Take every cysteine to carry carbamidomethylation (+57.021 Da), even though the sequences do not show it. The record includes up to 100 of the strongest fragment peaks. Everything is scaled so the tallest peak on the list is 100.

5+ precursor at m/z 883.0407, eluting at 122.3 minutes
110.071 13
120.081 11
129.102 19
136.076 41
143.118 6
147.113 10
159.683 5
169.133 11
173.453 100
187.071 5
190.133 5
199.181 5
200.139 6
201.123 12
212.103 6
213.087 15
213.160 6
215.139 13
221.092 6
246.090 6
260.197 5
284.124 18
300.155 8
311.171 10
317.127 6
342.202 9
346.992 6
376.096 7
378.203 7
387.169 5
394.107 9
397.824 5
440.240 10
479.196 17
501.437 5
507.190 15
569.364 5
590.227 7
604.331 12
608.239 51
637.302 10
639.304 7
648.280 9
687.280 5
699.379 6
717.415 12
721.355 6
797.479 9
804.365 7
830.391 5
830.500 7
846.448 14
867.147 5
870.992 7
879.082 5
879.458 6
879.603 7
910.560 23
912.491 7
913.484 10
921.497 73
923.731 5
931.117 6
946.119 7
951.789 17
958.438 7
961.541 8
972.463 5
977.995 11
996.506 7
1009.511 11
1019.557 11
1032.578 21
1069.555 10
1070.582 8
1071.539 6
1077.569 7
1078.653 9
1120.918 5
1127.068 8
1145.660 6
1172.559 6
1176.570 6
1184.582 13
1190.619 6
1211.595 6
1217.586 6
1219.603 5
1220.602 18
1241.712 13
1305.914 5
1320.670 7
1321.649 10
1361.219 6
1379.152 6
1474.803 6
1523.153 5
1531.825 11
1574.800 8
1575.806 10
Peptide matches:
1) VKVELEVLPAYMNAPDAMADDAIEIHPGTPNVYFTNHISK with an M+1 precursor (prob. 0.40)
2) VKVELEVLPAYMN[Deamidated]APDAMADDAIEIHPGTPNVYFTNHISK (prob. 0.20)
3) VKVELEVLPAYMNAPDAMADDAIEIHPGTPN[Deamidated]VYFTNHISK (prob. 0.10)
4) another sequence or form (prob. 0.30)
Neutral mass: 4410.167 Da (M+1 peak)
Marked peaks (best match): 110.071 [imm(H)], 120.081 [imm(F)], 129.102 [y1-H2O], 136.076 [imm(Y)], 147.113 [y1], 284.124 [internal-APD], 300.155 [internal-DAI], 311.171 [internal-PNV], 317.127 [internal-MNA], 342.202 [internal-VEL], 569.364 [b5], 648.280 [internal-PAYMNA], 699.379 [y6], 797.479 [b7], 846.448 [y7], 910.560 [b8], 951.789 [y26+++], 977.995 [b18-NH3++], 1009.511 [y8], 1069.555 [y19++], 1078.653 [b10], 1127.068 [y20++], 1172.559 [b22++], 1184.582 [y21++], 1211.595 [y22-NH3++], 1220.602 [b23-NH3++], 1241.712 [b11], 1574.800 [y14], 1575.806 [y14 isotope]

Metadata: The study covers Sulfurospirillum multivorans and Sulfurospirillum cavolei NBRC 109482. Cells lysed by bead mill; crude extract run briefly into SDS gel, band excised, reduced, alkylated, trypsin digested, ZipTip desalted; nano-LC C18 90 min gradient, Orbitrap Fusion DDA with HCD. Digestion enzyme: trypsin. Spectra were recorded on Orbitrap Fusion using HCD fragmentation.